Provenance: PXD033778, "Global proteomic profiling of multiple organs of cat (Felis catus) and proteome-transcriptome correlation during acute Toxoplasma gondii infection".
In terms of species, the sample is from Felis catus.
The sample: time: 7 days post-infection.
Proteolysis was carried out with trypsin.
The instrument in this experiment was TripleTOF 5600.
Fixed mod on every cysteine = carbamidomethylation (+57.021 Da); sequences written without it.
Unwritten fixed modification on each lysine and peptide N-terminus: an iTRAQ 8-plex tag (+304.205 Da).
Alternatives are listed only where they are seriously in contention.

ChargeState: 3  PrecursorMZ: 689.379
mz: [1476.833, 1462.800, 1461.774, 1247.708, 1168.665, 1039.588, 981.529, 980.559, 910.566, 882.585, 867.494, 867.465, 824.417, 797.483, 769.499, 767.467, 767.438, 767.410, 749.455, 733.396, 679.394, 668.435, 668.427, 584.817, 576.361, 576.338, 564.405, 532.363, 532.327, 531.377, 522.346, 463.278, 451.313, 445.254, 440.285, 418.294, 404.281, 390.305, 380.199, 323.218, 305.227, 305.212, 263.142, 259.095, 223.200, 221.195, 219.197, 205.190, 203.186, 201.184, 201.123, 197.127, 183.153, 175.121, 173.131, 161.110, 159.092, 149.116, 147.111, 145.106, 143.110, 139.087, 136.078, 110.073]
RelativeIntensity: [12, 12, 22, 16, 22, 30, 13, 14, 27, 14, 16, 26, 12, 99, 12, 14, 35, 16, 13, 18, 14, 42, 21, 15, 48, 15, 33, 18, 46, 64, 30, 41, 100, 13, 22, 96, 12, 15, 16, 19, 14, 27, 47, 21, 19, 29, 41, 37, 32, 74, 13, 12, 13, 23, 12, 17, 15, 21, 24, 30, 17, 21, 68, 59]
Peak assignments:
y1 +K: 451.313
y2 +A: 522.346
y5 +GGM: 767.438
b1 +L: 418.294
b2 +I: 531.377
b3 +H: 668.435
b4 +E: 797.483
b5 +I: 910.566
b6 +E: 1039.588
b7 +E: 1168.665
b7++: 584.817
a1: 390.305
imm H: 110.073
cleaved tag: 305.212
First choice: LIHEIEEMGGMAK
Estimated probability: 99%
Formula: C76[13C]14H152N22[15N]2O26S2
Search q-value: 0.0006
Protein match: Methylmalonyl-CoA mutase, mitochondrial (MMUT, A0ABI7YG47)
Position in protein: 445-457
Organism: Felis catus
Observed mass: 2065.115 Da
Order not fixed by the main ion series: G9-M11